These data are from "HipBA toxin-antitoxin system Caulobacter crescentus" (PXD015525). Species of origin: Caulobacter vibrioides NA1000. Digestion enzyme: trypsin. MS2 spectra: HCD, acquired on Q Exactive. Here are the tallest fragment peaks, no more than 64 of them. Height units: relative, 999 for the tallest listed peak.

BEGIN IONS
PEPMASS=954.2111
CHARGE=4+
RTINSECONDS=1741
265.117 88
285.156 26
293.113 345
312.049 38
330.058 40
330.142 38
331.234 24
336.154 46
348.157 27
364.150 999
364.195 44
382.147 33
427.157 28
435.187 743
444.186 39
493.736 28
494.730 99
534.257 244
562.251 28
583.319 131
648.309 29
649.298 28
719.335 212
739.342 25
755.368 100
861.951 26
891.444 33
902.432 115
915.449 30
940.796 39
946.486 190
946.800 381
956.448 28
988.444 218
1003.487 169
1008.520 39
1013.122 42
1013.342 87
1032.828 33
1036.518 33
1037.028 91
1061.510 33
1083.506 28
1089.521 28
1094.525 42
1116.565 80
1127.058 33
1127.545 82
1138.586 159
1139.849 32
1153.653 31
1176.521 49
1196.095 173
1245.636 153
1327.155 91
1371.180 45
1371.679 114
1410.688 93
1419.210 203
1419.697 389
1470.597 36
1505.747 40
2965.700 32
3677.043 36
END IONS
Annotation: 331.234 -> y3, 583.319 -> y5, 755.368 -> y7, 902.432 -> y8, 1003.487 -> y9, 1116.565 -> y10, 1036.518 -> y19++, 1138.586 -> y21++, 1196.095 -> y22++, 1245.636 -> y23++, 1327.155 -> y24++, 1419.210 -> y26++, 293.113 -> b2, 364.150 -> b3, 435.187 -> b4, 534.257 -> b5, 648.309 -> b6, 719.335 -> b7, 1083.506 -> b21++, 493.736 -> y9-NH3++, 739.342 -> y13-NH3++, 1410.688 -> y26-NH3++, 265.117 -> a2, 336.154 -> a3, 285.156 -> int(AVN), 330.142 -> int(NASG), 348.157 -> int(PSY), 562.251 -> int(PSYVD)
Proposed sequence: [+27.9949]-TYAAVNASGNPSYVDGFGPRLPGYSQLTFGDHDAIK
ID confidence: probable
Also possible: none in contention
Formula: C171H249N45O55 | Share of listed intensity explained: 63% | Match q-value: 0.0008 | Residues the ladder does not order: T1-Y2, S8-N10, P11-S12, G16-F17, G18-L21, P22-Q26, G30-D31, H32-D33, A34-K36